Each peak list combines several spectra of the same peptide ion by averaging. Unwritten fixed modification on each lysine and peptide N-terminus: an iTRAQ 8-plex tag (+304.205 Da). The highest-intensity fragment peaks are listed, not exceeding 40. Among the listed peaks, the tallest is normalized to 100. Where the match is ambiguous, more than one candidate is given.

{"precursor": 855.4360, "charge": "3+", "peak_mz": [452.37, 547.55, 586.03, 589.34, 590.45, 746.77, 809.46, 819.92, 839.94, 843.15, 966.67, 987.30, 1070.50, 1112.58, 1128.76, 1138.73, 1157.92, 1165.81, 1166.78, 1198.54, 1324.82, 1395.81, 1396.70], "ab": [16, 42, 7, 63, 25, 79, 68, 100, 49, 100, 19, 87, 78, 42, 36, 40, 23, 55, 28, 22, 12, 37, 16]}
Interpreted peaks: {"839.94": "b13²⁺", "1112.58": "y10", "1138.73": "b7", "1395.81": "b10", "966.67": "b16-H2O²⁺", "452.37": "b1", "1396.70": "b10 isotope", "1324.82": "b9"}
Suggested sequence: FTSQLAWADAGPEAAEPEITR, high
Modifications: only the fixed ones
Molecular formula: C107[13C]7H174N29[15N]O37
Intensity explained: 22%

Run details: The sample originates from Arabidopsis thaliana. Fragmented using CID. Expect fragment mass errors of up to 0.5 m/z.